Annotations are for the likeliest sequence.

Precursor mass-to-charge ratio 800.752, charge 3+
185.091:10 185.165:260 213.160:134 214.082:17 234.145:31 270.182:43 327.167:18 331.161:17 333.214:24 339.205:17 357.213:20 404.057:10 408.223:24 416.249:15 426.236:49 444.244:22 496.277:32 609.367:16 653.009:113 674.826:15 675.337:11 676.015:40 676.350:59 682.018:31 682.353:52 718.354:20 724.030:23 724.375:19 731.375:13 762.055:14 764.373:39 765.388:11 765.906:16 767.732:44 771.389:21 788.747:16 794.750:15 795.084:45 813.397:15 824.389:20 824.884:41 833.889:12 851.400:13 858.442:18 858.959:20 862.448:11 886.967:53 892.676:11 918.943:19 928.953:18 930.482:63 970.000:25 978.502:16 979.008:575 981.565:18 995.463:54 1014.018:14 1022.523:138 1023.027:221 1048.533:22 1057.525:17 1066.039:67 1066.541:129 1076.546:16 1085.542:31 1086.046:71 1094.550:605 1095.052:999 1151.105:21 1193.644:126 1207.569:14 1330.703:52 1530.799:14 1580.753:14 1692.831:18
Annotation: y22++ M+1 1095.052, y22++ 1094.550, y19++ 979.008, a2+ 185.165, y20++ M+1 1023.027, y20++ 1022.523, b2+ 213.160, y21++ M+1 1066.541, y11+ 1193.644, y22-NH3++ 1086.046, y21++ 1066.039, y18++ 930.482, y17++ 886.967, y12+ 1330.703, b5-H2O+ 426.236, prec-NH3+++ 795.084, y23+++ 767.732, b3+ 270.182, y4+ 496.277, y2+ 234.145, y22-H2O++ 1085.542, y19-H2O++ 970.000, y3+ 333.214, b5+ 444.244, y23++ 1151.105, b4+ 357.213, y9+ 981.565, b18+ 1692.831, y21-NH3++ 1057.525, b4-H2O+ 339.205, y5+ 609.367, y14++ 765.906, prec-H2O+++ 794.750, a5+ 416.249, y20-NH3++ 1014.018, internal-SP 185.091
Candidate sequences:
* VIGSSPSGGQSIHPDSSVVLYVSK (confidence 99%)
Molecular formula: C105H170N28O36
Explained intensity: 81%
Taxon: Ferrimicrobium acidiphilum
Precursor neutral mass: 2399.234 Da

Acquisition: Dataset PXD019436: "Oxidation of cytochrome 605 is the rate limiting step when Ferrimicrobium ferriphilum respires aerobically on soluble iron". Species of origin: Ferrimicrobium acidiphilum DSM 19497. Sample details: strain: DSM 19497; material: cells. Digested with trypsin. The instrument in this experiment was Orbitrap Fusion; ions were fragmented by HCD.